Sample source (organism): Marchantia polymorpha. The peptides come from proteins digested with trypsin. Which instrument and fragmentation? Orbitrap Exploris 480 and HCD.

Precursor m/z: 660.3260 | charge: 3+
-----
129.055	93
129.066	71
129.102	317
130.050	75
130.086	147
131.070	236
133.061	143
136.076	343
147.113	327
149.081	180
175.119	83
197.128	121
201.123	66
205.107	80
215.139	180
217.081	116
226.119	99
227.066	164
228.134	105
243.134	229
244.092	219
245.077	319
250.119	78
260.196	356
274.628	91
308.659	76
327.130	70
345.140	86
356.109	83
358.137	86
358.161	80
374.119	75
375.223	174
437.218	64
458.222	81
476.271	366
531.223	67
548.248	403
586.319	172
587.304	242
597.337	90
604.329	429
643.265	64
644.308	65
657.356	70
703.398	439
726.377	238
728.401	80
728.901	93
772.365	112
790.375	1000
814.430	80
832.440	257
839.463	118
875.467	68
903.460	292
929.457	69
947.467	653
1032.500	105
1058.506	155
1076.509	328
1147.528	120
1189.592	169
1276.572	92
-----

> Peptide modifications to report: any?
Yes. Modification(s): oxidation on M3.

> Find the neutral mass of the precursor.
Taking the proton mass 1.00728 off the m/z and then multiplying by 3 gives 1977.956 Da.

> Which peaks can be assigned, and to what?
ion	m/z
y1 +K	147.113
y2 +L	260.196
y3 +D	375.223
y4 +T	476.271
y5 +Q	604.329
y6 +V	703.398
y7 +E	832.440
y8 +D	947.467
y9 +E	1076.509
y10 +L	1189.592
b5	548.248
b5 2+	274.628
b7 +LE	790.375
b8 +L	903.460
b9 +E	1032.500
b10 +D	1147.528
b11 +E	1276.572
y1-H2O	129.102
y1-NH3	130.086
y5-H2O	586.319
y5-NH3	587.304
y7-H2O	814.430
y8-H2O	929.457
y9-H2O	1058.506
b5-NH3	531.223
b6-CH4SO	597.337
b6-NH3	644.308
b7-CH4SO	726.377
b7-H2O	772.365
b8-CH4SO	839.463
a8	875.467
LE-CO internal	215.139
TD internal	217.081
ED-H2O internal	227.066
VQ internal	228.134
LE internal	243.134
ED internal	245.077
QTD-H2O internal	327.130
QTD internal	345.140
EDE-H2O internal	356.109
LED internal	358.161
EDE internal	374.119
SQLE internal	458.222

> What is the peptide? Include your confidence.
KGM[Oxidation]SQLELEDEVQTDLK
Estimated probability: 0.99

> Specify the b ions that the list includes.
b5, b7, b8, b9, b10 and b11.